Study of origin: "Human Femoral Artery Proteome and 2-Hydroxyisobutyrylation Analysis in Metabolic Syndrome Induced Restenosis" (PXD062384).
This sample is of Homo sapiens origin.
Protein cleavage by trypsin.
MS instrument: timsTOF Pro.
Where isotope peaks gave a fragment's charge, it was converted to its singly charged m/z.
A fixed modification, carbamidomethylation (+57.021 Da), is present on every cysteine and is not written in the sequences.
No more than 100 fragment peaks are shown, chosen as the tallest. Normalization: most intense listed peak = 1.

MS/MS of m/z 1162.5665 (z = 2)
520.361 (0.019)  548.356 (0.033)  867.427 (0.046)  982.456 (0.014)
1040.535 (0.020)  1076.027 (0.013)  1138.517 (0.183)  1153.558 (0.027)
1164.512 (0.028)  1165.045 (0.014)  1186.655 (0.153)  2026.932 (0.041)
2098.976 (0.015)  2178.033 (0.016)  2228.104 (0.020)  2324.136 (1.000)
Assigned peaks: y7+ (867.427); y8+ (982.456); y17+ (2026.932); b5+ (548.356); b19+ (2178.033); a5+ (520.361); precursor-H2O++ (1153.558); precursor+ (2324.136)
Best match: ILAHLTGTEFMQDPDEEHLK [high, 90%]
Mods: none; Chemical formula: C102H158N26O34S; Precursor error: +1.3 ppm; Intensity explained: 73%; Bond coverage: 5 of 19; Source protein: PDZ and LIM domain protein 7 (PDLIM7, Q9NR12); Neutral mass: 2323.118 Da